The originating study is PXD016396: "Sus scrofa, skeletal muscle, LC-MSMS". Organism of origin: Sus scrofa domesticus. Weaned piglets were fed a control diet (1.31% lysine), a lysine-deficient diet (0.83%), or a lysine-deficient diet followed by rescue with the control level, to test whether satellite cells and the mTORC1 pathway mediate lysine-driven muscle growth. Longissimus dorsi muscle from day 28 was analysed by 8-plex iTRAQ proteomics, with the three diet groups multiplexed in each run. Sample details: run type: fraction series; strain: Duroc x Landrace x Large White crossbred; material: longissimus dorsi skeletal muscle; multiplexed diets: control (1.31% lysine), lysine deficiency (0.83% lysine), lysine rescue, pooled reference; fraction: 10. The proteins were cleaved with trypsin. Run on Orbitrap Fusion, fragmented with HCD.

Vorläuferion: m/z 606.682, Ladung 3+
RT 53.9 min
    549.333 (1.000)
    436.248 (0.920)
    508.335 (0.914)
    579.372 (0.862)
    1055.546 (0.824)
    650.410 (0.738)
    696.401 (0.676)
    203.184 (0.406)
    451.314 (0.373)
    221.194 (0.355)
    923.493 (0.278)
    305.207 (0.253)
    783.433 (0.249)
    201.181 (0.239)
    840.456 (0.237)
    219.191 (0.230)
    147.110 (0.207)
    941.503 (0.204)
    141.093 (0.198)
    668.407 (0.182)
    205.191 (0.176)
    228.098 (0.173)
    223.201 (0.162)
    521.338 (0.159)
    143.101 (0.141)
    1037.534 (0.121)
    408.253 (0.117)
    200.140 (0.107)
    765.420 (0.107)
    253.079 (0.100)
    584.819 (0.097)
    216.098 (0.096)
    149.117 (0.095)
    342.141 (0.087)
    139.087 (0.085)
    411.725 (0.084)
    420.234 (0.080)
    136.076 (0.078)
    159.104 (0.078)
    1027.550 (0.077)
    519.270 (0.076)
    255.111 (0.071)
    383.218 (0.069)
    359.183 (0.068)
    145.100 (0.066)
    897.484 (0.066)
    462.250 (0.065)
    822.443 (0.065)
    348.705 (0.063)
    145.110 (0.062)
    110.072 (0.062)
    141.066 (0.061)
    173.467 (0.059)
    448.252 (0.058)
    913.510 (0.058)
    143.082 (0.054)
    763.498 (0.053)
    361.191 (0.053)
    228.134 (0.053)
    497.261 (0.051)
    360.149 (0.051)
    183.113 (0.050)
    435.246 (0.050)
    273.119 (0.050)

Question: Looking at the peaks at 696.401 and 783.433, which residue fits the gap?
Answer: Spacing 87.032 -> serine (S), residue mass 87.032.

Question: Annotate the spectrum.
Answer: 451.314 (y1 +K(itraq8)); 508.335 (y2 +G); 579.372 (y3 +A); 650.410 (y4 +A); 763.498 (y5 +I); 436.248 (b1 +(itraq8)-M); 549.333 (b2 +L); 696.401 (b3 +F); 783.433 (b4 +S); 840.456 (b5 +G); 941.503 (b6 +T); 1055.546 (b7 +N); 765.420 (b4-H2O); 822.443 (b5-H2O); 923.493 (b6-H2O); 1037.534 (b7-H2O); 408.253 (a1); 521.338 (a2); 668.407 (a3); 913.510 (a6); 1027.550 (a7); 143.082 (internal-AA); 200.140 (internal-NI-CO); 216.098 (internal-TN); 228.134 (internal-NI); 273.119 (internal-GTN); 360.149 (internal-SGTN)

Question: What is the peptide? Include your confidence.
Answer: (itraq8)-MLFSGTNIAAGK(itraq8) (confidence 0.99)

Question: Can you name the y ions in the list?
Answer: y1, y2, y3, y4 and y5.